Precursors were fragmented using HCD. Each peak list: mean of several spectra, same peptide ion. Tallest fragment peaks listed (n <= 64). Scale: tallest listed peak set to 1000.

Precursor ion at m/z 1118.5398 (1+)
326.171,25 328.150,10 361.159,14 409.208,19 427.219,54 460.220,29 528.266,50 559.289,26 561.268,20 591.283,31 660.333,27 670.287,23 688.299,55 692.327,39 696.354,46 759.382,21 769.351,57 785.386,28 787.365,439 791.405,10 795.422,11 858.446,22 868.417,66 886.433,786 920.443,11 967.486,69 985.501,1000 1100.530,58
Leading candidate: TPEVTC[Carbamidomethyl]VVVD
Match confidence: 99%
Could also be: none close
PTMs: carbamidomethylation on C6
Molecular formula: C47H79N11O18S
Explained intensity: 93%
Cleavages seen: 8 of 9
Annotation:
326.171  PEV internal
328.150  b3
361.159  VTC[Carbamidomethyl] internal
427.219  b4
460.220  VTC[Carbamidomethyl]V internal
528.266  b5
591.283  y5
670.287  b6-18
688.299  b6
692.327  y6
769.351  b7-18
787.365  b7
858.446  a8
868.417  b8-18
886.433  b8
920.443  y8
967.486  b9-18
985.501  b9
1100.530  p-18